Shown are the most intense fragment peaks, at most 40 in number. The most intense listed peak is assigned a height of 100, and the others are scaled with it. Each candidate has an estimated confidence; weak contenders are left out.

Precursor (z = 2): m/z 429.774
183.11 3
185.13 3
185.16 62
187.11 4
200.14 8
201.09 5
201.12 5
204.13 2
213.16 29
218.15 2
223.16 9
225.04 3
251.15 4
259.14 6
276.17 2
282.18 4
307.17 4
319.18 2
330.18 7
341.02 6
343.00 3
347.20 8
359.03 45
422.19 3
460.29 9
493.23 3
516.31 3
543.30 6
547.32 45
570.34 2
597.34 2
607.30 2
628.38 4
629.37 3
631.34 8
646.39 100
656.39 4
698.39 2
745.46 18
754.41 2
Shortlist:
- IVVSIATR | 99%
Modified residues: none
Molecular formula: C38H71N11O11
Share of listed intensity explained: 69%
Cleavages seen: 6 of 7
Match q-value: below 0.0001
Source protein: Hydrogenase/sulfur reductase, delta subunit (hydD, Q8KB96)
Protein's organism: Chlorobaculum tepidum
Order not shown by the fragments: T7-R8
Assignments: int SI-H2O (183.11); int IA (185.13); a2 (185.16); int VS (187.11); int SI (201.12); b2 (213.16); y2-NH3 (259.14); y2 (276.17); y3-NH3 (330.18); y3 (347.20); y4 (460.29); y5 (547.32); y6-H2O (628.38); y6-NH3 (629.37); y6 (646.39); y7 (745.46)

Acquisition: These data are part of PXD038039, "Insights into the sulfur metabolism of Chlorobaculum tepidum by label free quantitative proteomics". Species sampled: Chlorobaculum tepidum TLS. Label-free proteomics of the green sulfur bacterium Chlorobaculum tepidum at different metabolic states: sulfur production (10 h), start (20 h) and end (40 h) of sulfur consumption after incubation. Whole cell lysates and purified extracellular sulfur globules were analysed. Recorded for this sample: material: whole cell lysate; time: 40 hours post incubation. Proteins were cut into peptides with trypsin. Note that fragmentation was by HCD.